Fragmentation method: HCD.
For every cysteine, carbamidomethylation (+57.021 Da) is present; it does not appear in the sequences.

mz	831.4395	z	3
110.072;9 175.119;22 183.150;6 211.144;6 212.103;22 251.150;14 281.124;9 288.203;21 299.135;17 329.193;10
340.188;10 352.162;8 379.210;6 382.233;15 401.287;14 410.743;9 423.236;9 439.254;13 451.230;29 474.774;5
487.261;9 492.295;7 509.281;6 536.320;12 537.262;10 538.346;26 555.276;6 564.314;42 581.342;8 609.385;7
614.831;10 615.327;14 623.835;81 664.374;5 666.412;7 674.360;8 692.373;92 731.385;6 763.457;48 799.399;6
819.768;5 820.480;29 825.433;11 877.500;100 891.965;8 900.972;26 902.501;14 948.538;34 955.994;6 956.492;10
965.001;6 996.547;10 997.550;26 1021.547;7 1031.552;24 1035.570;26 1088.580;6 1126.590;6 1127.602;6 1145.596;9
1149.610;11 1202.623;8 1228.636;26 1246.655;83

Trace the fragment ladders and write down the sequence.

The precursor at m/z 831.4395, charge 3+, has a neutral mass of 2491.297 Da.

Reading from the C-terminal end, the y series starts at water plus a proton (19.018):
y1 175.119: +156.101 = R
y2 288.203: +113.084 = L/I
y3 401.287: +113.084 = L/I
y4 538.346: +137.059 = H
y5 609.385: +71.039 = A
y7 763.457: +154.072 = a mass that would fit G + P
y8 820.480: +57.023 = G
y9 877.500: +57.020 = G
y10 948.538: +71.038 = A
y11 1035.570: +87.032 = S
y12 1149.610: +114.040 = N
Spacing between the final y ion and MH+: 1342.69 = an unresolved gap

Start at 1.007 (a proton) and follow the b series from the N-terminus:
b(n) 451.230: +450.223 = an unresolved gap
b(n) 564.314: +113.084 = L/I
b(n) 692.373: +128.059 = Q
b(n) 902.501: +210.128 = a mass that would fit L/I + P
b(n) 1031.552: +129.051 = E
b(n) 1088.580: +57.028 = G
b(n) 1145.596: +57.016 = G

Between the cleavages of b 1145.596 and y 1149.610, by the precursor mass: 198.11 = a mass that would fit P + T

Putting the steps together: [gap 450.223]LQ[gap 210.128]EGG[gap 198.11]NSAGG[gap 154.072]AHLLR. This is not a full sequence. L stands for leucine or isoleucine, which have the same mass.

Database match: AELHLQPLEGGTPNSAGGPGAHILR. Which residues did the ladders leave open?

The gap of 450.223 is AELH, calculated 450.223.
The gap of 210.128 is PL, calculated 210.137.
The gap of 198.11 is TP, calculated 198.100.
The gap of 154.072 is PG, calculated 154.074.
Its calculated mass is 2491.293 Da, and the precursor gives 2491.297.

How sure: 99%
What each peak is:
Imm-H 110.07
y1 175.12
internal PL-CO 183.15
internal PL 211.14
internal PN 212.10
internal LH 251.15
internal PNS-H2O 281.12
y2 288.20
internal PNS 299.14
internal PLE 340.19
internal HLQ 379.21
y7^2+ 382.23
y3 401.29
y8^2+ 410.74
a4 423.24
y9^2+ 439.25
b4 451.23
y10^2+ 474.77
internal LHLQ 492.30
y11-H2O^2+ 509.28
a5 536.32
y4 538.35
internal PLEGGT 555.28
b5 564.31
y5 609.39
y13-NH3^2+ 615.33
a6 664.37
y14^2+ 674.36
b6 692.37
y16^2+ 731.39
y7 763.46
b16-H2O^2+ 799.40
y8 820.48
precursor-H2O^3+ 825.43
y9 877.50
y19-H2O^2+ 891.97
y19^2+ 900.97
b8 902.50
y10 948.54
y20-H2O^2+ 955.99
y20-NH3^2+ 956.49
y20^2+ 965.00
y21^2+ 1021.55
b9 1031.55
y11 1035.57
b10 1088.58
b11 1145.60
y12 1149.61
y24-NH3^2+ 1202.62
b12-H2O 1228.64
precursor^2+ 1246.66